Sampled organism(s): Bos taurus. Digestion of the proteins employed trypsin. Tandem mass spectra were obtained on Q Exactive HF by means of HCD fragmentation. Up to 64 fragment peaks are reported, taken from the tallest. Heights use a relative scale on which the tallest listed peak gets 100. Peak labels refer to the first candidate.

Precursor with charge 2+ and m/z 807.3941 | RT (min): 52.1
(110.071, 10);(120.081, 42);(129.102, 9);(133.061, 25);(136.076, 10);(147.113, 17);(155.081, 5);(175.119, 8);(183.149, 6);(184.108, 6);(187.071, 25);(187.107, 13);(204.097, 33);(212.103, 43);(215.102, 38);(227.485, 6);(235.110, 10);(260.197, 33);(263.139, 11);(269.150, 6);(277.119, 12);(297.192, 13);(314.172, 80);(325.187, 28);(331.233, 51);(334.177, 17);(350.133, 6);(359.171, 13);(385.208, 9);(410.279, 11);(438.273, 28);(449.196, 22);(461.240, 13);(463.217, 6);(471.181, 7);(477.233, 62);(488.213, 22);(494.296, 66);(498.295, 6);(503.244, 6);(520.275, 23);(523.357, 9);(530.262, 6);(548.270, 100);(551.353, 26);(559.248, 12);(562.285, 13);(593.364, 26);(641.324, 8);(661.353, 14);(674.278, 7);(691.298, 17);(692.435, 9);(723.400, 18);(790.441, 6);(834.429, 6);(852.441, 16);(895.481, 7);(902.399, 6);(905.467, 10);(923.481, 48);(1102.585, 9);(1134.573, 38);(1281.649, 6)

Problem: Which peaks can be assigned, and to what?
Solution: 133.061 = y1 +N, 204.097 = y2 +A, 691.298 = y6, 155.081 = b2 +PG, 212.103 = b3 +G, 325.187 = b4 +L, 438.273 = b5 +L, 551.353 = b6 +L, 723.400 = b8 +GD, 852.441 = b9 +E, 923.481 = b10 +A, 1134.573 = b12 +PN, 1281.649 = b13 +F, 187.071 = y2-17, 674.278 = y6-17, 834.429 = b9-18, 905.467 = b10-18, 184.108 = a3, 297.192 = a4, 523.357 = a6, 895.481 = a10, 359.171 = int(PNF), 488.213 = int(PNFE), 559.248 = int(PNFEA), 120.081 = imm(F)

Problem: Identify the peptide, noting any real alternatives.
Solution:
  PGGLLLGDEAPNFEAN | 99%

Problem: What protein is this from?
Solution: Peroxiredoxin-6 (PRDX6, O77834), residues 2 to 17.